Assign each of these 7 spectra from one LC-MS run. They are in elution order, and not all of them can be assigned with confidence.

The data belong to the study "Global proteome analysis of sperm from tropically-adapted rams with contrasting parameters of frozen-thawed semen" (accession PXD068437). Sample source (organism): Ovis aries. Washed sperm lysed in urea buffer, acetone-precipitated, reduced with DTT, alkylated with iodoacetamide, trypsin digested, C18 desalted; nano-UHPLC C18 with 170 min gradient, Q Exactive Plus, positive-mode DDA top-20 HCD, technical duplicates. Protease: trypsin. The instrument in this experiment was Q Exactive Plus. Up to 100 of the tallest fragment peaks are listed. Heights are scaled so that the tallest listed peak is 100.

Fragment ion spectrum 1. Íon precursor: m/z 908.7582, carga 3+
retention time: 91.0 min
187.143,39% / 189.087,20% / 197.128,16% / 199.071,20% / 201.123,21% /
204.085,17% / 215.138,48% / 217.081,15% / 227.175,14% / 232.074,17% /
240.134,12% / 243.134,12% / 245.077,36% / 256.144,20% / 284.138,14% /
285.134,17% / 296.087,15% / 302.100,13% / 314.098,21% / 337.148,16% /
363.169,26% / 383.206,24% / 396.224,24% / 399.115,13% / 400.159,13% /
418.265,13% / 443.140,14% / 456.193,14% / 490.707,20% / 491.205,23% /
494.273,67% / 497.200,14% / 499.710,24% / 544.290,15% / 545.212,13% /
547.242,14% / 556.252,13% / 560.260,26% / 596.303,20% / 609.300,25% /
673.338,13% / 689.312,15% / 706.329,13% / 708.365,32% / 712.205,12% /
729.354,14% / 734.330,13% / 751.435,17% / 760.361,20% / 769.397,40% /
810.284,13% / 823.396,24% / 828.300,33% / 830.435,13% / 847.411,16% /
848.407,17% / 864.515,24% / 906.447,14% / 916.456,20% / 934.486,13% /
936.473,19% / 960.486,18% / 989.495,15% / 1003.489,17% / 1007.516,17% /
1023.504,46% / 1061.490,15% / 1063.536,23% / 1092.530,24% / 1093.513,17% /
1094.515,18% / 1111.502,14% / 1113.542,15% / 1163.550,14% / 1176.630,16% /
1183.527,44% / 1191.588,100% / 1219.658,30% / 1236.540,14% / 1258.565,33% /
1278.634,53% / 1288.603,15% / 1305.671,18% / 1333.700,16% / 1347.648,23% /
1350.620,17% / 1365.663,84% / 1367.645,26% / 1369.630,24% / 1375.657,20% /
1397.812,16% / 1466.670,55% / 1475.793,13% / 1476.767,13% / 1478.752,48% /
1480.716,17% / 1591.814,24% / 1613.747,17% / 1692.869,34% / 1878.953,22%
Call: ESDEGDNVWTLLSSPSTHHIGVC(cam)AL (confidence 99%)
Elemental formula: C116H178N32O42S | Monoisotopic mass: 2723.2497 Da | Residues whose order the peaks leave open: E1-S2, D3-N7, P15-S16, H19-V22, C23-L25
Assigned peaks:
- y11, 1191.588
- y13, 1365.663
- y12, 1278.634
- y14, 1478.752
- y7, 769.397
- y16, 1692.869
- b8-H2O, 828.300
- internal PSTHH, 560.260
- y3, 363.169
- y15, 1591.814
- y13-H2O, 1347.648
- y17, 1878.953
- b3-H2O, 314.098
- b2-H2O, 199.071
- a2, 189.087
- y11++, 596.303
- b20-H2O++, 1094.515
- y9, 1007.516
- b2, 217.081
- y18++, 989.495
- y8, 906.447
- b4-H2O, 443.140
- internal PSTHHI, 673.338
- internal DEG, 302.100

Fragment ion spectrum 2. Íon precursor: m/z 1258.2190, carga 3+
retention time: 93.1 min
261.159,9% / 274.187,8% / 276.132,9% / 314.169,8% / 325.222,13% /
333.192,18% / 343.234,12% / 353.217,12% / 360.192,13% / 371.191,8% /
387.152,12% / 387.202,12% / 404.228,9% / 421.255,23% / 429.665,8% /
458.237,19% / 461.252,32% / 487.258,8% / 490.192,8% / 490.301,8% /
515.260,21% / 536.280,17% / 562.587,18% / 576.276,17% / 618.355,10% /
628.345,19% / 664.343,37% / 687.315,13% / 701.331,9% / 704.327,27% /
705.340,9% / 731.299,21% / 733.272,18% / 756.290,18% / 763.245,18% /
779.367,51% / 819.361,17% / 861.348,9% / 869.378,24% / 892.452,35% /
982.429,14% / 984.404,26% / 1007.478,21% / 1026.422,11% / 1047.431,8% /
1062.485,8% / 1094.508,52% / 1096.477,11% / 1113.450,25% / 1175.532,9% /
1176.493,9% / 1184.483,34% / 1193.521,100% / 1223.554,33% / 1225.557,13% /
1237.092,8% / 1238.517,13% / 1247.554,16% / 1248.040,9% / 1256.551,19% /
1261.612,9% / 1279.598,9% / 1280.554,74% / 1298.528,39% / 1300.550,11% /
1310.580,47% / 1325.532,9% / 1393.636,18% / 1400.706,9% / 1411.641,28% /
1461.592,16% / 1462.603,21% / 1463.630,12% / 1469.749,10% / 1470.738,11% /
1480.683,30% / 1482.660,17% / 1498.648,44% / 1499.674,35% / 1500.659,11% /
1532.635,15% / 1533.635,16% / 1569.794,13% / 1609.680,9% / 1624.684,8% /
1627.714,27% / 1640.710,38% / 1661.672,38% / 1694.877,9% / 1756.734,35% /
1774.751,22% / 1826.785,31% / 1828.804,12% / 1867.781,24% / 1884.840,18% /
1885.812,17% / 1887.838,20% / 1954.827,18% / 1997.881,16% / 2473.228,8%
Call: HSESWELDEANYAELLQEESTSESDIDQDFVR with an M+1 precursor (confidence 98%)
Elemental formula: C160H235N41O65 | Monoisotopic mass: 3770.6344 Da | Residues whose order the peaks leave open: H1-E6, E19-S20, V31-R32
Assigned peaks:
- y9, 1094.508
- y6, 779.367
- y11, 1310.580
- b11, 1298.528
- b14, 1661.672
- y5, 664.343
- y26-H2O++, 1499.674
- y15, 1756.734
- y7, 892.452
- b10, 1184.483
- y10, 1223.554
- y12, 1411.641
- y14, 1627.714
- b8, 984.404
- b9, 1113.450
- b7, 869.378
- y16-NH3, 1867.781
- y3, 421.255
- b15, 1774.751
- b12 isotope, 1462.603
- b12++, 731.299
- y8, 1007.478
- b16, 1887.838
- b6, 756.290
- y12-H2O, 1393.636
- y4, 536.280
- y17, 1997.881
- b13 isotope, 1533.635
- b12, 1461.592
- b13, 1532.635
- internal QEE, 387.152
- y3-NH3, 404.228
- y14-H2O, 1609.680
- internal AEL, 314.169
- internal LQE, 371.191
- y2, 274.187
- internal SESW, 490.192

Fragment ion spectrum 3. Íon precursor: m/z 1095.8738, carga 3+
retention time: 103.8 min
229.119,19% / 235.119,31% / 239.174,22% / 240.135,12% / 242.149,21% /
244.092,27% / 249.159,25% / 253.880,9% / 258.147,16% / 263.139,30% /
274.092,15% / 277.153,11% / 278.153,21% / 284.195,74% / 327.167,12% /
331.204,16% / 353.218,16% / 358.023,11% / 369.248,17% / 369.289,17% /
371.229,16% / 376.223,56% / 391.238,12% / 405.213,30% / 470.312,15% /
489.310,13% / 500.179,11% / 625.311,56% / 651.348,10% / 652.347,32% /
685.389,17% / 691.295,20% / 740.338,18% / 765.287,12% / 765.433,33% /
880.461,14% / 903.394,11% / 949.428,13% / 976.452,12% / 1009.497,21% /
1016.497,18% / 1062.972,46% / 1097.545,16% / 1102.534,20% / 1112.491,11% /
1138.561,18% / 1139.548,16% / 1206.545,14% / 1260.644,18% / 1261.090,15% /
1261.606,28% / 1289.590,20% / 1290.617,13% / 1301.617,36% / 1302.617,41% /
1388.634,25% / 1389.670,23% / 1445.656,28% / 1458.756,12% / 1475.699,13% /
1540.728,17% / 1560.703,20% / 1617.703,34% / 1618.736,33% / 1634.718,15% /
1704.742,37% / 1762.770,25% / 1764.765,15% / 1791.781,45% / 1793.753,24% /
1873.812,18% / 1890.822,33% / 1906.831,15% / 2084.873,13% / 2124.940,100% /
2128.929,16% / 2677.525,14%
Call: IVYLQFPSLVPHQQC(cam)GQLC(cam)LYDWYTR with an M+1 precursor (confidence 98%)
Elemental formula: C152H222N38O40S2 | Monoisotopic mass: 3283.5947 Da | Residues whose order the peaks leave open: I1-Y3, Q5-F6, P7-L9, P11-H12, C15-Q17, L18-C19, W23-R26
Assigned peaks:
- y16, 2124.940
- y4, 625.311
- b3, 376.223
- y16++, 1062.972
- y12-NH3, 1617.703
- y14, 1890.822
- internal YLQ, 405.213
- y13, 1762.770
- y22-H2O++, 1389.670
- y9, 1289.590
- y5, 740.338
- y14-NH3, 1873.812
- y7, 1016.497
- y12, 1634.718
- y20++, 1261.090
- b4, 489.310
- y17++, 1112.491
- y6, 903.394

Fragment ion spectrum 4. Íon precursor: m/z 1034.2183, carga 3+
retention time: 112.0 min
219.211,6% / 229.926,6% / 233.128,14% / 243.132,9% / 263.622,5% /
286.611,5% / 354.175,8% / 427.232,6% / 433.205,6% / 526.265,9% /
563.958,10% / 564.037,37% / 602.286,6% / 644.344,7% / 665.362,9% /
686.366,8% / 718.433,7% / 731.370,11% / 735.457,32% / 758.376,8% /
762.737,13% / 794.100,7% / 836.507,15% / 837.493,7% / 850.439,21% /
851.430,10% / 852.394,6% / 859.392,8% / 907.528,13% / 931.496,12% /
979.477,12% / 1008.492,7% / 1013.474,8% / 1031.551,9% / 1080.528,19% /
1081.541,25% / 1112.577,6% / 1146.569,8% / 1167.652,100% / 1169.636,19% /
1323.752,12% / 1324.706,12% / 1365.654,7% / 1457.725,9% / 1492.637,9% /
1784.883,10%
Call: GTQASVLGNDM(ox)LVNVFLGVPYATPPVGPLR with an M+2 precursor (confidence 60%) or anything else (confidence 40%)
Assigned peaks:
- y11, 1167.652
- y7, 735.457
- y8, 836.507
- y9, 907.528
- y13, 1323.752
- b6-H2O, 526.265
- y7-NH3, 718.433

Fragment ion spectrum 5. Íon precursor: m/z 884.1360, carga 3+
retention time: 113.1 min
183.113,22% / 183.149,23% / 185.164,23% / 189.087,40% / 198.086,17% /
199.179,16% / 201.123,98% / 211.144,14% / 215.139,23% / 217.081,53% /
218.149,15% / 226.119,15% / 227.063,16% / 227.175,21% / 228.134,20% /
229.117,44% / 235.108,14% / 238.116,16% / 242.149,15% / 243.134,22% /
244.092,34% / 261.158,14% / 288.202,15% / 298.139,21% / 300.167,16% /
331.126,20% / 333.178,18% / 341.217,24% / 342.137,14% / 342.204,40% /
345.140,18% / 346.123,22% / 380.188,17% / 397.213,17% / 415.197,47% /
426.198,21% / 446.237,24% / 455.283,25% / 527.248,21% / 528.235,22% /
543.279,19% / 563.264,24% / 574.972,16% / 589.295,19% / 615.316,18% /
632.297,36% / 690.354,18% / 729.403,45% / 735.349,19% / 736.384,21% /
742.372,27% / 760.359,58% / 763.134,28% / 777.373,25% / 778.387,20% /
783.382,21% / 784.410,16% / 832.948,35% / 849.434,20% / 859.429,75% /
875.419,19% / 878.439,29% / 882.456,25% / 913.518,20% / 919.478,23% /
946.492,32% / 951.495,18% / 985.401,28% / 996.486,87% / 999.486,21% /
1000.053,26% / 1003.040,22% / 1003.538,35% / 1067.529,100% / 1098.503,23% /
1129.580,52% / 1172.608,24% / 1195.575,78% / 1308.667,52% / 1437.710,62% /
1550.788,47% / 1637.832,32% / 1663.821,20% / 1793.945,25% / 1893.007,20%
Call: VTDQSLIVELLELQAHVQGEEAAR with an M+2 precursor (confidence 99%)
Elemental formula: C114H190N32O40 | Monoisotopic mass: 2647.3817 Da | Residues whose order the peaks leave open: V1-T2, D3-L6, V8-L10, G19-E20, E21-R24
Assigned peaks:
- y10, 1067.529
- b2, 201.123
- y9, 996.486
- y11, 1195.575
- y8, 859.429
- y13, 1437.710
- y7, 760.359
- y12, 1308.667
- y14, 1550.788
- internal IVE, 342.204
- y6, 632.297
- y18++ isotope, 1003.538
- y17++, 946.492
- b18-H2O++, 1000.053
- y4, 446.237
- y18++, 1003.040
- b2-H2O, 183.113
- b3-H2O, 298.139
- b4-H2O, 426.198
- internal DQS, 331.126
- y11-H2O++, 589.295
- internal TDQ, 345.140
- y3-NH3, 300.167

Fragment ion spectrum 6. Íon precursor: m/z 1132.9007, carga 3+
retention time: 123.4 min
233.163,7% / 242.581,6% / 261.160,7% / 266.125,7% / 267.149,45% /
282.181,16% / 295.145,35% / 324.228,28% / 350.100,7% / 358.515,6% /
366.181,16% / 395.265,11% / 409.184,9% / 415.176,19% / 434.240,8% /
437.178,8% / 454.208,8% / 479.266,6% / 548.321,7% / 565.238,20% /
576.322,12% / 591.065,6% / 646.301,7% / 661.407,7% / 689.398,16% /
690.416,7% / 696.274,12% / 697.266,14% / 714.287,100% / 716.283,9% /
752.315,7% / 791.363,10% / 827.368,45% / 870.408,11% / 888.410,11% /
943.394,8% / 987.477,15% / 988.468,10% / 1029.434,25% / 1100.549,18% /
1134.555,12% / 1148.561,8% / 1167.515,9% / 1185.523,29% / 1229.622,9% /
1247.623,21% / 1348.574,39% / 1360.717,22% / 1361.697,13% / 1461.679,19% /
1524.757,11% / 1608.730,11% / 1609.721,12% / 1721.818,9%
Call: FFAPLLPVGFEDKDVLFIYGVSDLPSDHQM (confidence 90%)
Elemental formula: C161H234N34O45S | Monoisotopic mass: 3395.6788 Da | Residues whose order the peaks leave open: P4-L5, P7-V15, G20-V21, S22-D23, P25-D27, H28-M30
Assigned peaks:
- y6, 714.287
- y7, 827.368
- a2, 267.149
- y12, 1348.574
- b2, 295.145
- y11, 1185.523
- internal PLL, 324.228
- y9, 1029.434
- internal PSDHQ, 565.238
- y3, 415.176
- y13, 1461.679
- b6, 689.398
- b3, 366.181
- internal APL, 282.181
- y6-NH3, 697.266
- y14 isotope, 1609.721
- y6-H2O, 696.274
- b5, 576.322
- y14, 1608.730
- internal APLL, 395.265
- y11-H2O, 1167.515
- y15, 1721.818
- internal PSDH, 437.178
- a5, 548.321
- a6, 661.407
- internal LF, 261.160
- internal HQ, 266.125
- internal LF-CO, 233.163

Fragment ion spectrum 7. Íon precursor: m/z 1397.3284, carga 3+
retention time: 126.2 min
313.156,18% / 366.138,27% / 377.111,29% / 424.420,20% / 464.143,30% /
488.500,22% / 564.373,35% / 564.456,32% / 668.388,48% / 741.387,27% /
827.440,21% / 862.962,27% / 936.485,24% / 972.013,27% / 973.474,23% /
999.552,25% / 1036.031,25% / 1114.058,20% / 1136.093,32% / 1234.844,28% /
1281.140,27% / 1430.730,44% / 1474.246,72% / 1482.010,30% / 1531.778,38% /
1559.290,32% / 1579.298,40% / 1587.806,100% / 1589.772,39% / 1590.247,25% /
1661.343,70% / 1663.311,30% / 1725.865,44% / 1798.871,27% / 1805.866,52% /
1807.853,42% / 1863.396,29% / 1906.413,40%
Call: C(cam)TDSLC(cam)EFGGLSSTLC(cam)QSLQAFATAC(cam)QAQGIRPPIWR with an M+3 precursor (confidence 90%)
Elemental formula: C178H280N52O57S4 | Monoisotopic mass: 4185.9493 Da | Residues whose order the peaks leave open: C1-D3, G10-L11, S13-Q17, S18-L19, T24-A25, C26-R32, P33-R37
Assigned peaks:
- y29++, 1587.806
- y26++, 1474.246
- y30++, 1661.343
- y32++, 1805.866
- y5, 668.388
- y31++, 1725.865
- y25++, 1430.730
- y29-NH3++, 1579.298
- y28++, 1559.290
- y20++, 1136.093
- b4, 464.143
- b3, 377.111
- y17++, 972.013
- y12++, 741.387
- y15++, 862.962
- y18++, 1036.031
- y16++, 936.485
- y14++, 827.440